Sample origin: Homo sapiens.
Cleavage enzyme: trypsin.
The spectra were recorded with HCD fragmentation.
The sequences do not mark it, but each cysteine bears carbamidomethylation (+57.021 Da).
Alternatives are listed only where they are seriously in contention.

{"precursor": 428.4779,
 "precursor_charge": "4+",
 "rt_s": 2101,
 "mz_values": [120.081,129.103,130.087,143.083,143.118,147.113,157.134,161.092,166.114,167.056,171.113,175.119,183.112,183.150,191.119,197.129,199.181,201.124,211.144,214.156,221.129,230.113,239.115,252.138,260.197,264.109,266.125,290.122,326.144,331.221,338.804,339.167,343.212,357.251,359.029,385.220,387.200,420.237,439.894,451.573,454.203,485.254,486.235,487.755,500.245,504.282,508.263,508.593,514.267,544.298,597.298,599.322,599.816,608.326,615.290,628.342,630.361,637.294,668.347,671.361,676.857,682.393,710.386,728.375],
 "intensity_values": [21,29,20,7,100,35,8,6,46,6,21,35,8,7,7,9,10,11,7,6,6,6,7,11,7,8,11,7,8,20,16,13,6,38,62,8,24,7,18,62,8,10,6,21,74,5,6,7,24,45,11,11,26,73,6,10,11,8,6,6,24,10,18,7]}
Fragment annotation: a2 (143.118) | y10^2 (608.326) | y11^3 (451.573) | y2^2 (166.114) | y9^2 (544.298) | y1 (175.119) | y10-NH3^2 (599.816) | y13^3 (514.267) | y11^2 (676.857) | b2 (171.113) | y8^2 (487.755) | y2 (331.221) | y4^2 (252.138) | int HQ (266.125) | y10-H2O^2 (599.322) | y12^3 (485.254) | int STHQ (454.203) | int STH (326.144) | y6-NH3 (728.375) | int TH (239.115) | y5-NH3 (615.290) | y11-NH3^2 (668.347) | int TQ (230.113)
Hits:
* AVSTHQITQLEGDRR (prob. 0.99)
Formula: C70H119N25O25; Calculated mass: 1709.8809 Da; Share of listed intensity explained: 50%; Bond coverage: 9 of 14; Protein: Syntaxin-8 (STX8, Q9UNK0); Location: 65-79; Species: Homo sapiens; Neutral mass: 1709.882 Da